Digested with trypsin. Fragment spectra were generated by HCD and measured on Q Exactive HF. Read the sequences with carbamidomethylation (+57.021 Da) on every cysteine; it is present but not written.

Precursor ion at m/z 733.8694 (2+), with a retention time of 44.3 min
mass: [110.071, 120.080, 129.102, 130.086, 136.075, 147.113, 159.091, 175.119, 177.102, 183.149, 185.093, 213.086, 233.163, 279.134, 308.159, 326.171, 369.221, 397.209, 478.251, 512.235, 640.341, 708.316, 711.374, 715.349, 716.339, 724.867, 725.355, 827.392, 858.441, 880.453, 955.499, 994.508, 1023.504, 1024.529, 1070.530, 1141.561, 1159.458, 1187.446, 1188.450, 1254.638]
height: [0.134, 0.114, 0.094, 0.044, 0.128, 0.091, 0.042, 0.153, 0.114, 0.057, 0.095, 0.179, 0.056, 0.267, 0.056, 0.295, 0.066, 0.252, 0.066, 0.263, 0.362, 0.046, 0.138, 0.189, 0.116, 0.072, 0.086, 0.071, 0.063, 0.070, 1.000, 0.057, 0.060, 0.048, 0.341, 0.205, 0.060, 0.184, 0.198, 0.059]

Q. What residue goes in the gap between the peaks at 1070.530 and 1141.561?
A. Peak-to-peak difference 71.031; matches alanine (A), residue mass 71.037.

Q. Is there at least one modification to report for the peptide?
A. No, there is none to report.

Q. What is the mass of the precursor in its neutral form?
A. The calculation (m/z − 1.00728) × 2 returns 1465.724 Da.

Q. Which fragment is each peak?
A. y1 (175.119), y3 (369.221), y6 (640.341), y7 (711.374), y8 (858.441), y9 (955.499), y9^2 (478.251), y10 (1070.530), y11 (1141.561), y12 (1254.638), b2 (213.086), b3 (326.171), b4 (397.209), b5 (512.235), b8 (827.392), b3-H2O (308.159), a2 (185.093), precursor-H2O^2 (724.867), precursor-NH3^2 (725.355), Imm-F (120.080)

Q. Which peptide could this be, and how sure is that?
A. DPLADPFAPSSPPR (confidence 99%)